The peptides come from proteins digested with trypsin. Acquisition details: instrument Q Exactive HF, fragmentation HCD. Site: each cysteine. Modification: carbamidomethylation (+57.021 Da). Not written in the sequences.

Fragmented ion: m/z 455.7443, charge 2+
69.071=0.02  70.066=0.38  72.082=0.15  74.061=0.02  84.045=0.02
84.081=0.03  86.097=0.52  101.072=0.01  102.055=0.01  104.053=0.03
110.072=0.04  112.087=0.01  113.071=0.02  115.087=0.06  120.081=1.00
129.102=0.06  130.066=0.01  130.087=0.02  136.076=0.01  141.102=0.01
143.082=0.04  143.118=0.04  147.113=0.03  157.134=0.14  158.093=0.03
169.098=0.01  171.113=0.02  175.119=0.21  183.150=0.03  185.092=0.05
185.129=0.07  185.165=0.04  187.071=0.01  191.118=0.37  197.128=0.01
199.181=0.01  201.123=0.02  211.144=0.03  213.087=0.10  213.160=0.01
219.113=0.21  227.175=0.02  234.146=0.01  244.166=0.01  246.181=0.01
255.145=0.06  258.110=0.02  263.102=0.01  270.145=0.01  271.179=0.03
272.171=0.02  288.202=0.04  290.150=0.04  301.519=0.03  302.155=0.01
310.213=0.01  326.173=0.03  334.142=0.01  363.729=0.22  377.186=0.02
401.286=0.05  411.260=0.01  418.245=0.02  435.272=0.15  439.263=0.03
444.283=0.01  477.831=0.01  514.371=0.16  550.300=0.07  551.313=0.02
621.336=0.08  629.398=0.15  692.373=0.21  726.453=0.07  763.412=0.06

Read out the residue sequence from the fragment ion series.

Precursor (2+) at m/z 455.7443: neutral mass 909.474 Da.

y ladder, read from the C-terminal end, beginning with water plus a proton (19.018):
y1 175.119: +156.101 = R
y2 288.202: +113.083 = L/I
y3 435.272: +147.070 = F
y4 550.300: +115.028 = D
y5 621.336: +71.036 = A
y6 692.373: +71.037 = A
y7 763.412: +71.039 = A
Last y ion to MH+: 147.07 = F

b series, reading in from the N-terminus, initial value a proton (1.007):
b2 219.113: +218.106 = a gap, perhaps A + F
b3 290.150: +71.037 = A

The match is FAAADFLR (calculated mass 909.471 Da). Caveat: nothing in these steps tells L from I.

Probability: 99%
Fragment matches: immonium L/I = 86.097 | immonium R-NH3 = 112.087 | internal AA-CO = 115.087 | immonium F = 120.081 | internal AA = 143.082 | y1-NH3 = 158.093 | y1 = 175.119 | internal AD = 187.071 | a2 = 191.118 | b2 = 219.113 | internal AAD = 258.110 | internal DF = 263.102 | y2-NH3 = 271.179 | y2 = 288.202 | b3 = 290.150 | internal ADF = 334.142 | y3-NH3 = 418.245 | y3 = 435.272 | y4 = 550.300 | y5 = 621.336 | y6 = 692.373 | y7 = 763.412